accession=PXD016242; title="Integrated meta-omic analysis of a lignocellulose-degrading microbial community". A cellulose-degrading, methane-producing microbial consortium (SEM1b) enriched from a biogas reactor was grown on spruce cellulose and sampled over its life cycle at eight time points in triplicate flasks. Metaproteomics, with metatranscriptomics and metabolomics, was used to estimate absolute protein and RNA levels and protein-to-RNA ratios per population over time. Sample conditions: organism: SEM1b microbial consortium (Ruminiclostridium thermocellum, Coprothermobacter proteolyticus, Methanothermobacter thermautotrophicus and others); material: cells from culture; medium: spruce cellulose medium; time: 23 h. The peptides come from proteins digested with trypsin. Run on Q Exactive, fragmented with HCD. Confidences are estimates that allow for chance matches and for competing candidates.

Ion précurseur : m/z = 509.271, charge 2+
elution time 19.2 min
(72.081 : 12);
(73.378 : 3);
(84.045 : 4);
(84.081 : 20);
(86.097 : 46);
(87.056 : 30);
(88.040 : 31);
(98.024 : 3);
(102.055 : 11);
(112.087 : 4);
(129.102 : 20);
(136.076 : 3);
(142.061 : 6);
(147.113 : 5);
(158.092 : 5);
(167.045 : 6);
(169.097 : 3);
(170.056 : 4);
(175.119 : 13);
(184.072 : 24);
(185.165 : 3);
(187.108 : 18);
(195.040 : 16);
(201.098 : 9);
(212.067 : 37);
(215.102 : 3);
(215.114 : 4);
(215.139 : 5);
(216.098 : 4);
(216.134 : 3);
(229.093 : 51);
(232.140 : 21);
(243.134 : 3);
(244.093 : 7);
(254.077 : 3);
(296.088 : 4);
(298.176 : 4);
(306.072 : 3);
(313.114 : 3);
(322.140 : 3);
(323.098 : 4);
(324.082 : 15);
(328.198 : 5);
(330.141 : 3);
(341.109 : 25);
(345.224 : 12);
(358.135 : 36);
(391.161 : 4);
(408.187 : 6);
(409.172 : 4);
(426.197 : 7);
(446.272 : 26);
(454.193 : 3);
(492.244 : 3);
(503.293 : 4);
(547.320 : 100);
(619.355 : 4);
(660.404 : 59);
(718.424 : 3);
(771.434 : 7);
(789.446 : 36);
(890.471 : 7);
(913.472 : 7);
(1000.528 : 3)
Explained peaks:
y5	547.32
y6	660.40
b2	229.09
Imm-L/I	86.10
b2-17	212.07
y7	789.45
b3	358.14
a1	87.06
y4	446.27
b3-17	341.11
y2	232.14
y1	175.12
y3	345.22
Imm-E	102.06
a2	201.10
NE internal	244.09
y7-18	771.43
y1-17	158.09
IT internal	215.14
y3-17	328.20
y2-17	215.11
NE-28 internal	216.10
Imm-R-17	112.09
Imm-E-18	84.05
b4-17	454.19
EI internal	243.13
a3	330.14
Proposed peptide: NNEITTLGR, probability 99%
Modified residues: none
Formula: C41H72N14O16
Theoretical neutral mass: 1016.5251 Da
Matched intensity: 67%
Bond coverage: 7 of 8
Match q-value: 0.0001
Stretches of unproven order: none